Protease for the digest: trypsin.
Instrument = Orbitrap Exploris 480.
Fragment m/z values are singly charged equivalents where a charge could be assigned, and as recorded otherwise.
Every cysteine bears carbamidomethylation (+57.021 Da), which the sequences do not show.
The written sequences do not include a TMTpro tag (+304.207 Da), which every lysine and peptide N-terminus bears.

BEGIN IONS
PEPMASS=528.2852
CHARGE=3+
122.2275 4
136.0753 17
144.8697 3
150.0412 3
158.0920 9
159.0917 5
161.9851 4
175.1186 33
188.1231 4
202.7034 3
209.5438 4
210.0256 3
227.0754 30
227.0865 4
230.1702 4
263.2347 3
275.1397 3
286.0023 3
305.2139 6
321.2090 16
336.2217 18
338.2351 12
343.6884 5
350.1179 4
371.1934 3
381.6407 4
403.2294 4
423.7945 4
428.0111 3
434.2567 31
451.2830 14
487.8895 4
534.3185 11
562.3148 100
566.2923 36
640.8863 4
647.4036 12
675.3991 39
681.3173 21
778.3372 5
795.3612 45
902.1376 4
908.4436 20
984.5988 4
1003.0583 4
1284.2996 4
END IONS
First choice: EQILNDYLDR
Certainty: very strong, 99%
Also possible: none
Modifications: only the fixed ones
Calculated monoisotopic mass: 1581.8323 Da
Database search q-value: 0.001
Observed mass: 1581.834 Da
Fragment ions:
- Y immonium, 136.0753
- y_1-NH3, 158.0920
- y_1, 175.1186
- y_4-NH3(2+), 275.1397
- whole tag, 305.2139
- y_3, 403.2294
- b_1, 434.2567
- a_2, 534.3185
- b_2, 562.3148
- y_4, 566.2923
- a_3, 647.4036
- b_3, 675.3991
- y_5, 681.3173
- y_6-NH3, 778.3372
- y_6, 795.3612
- y_7, 908.4436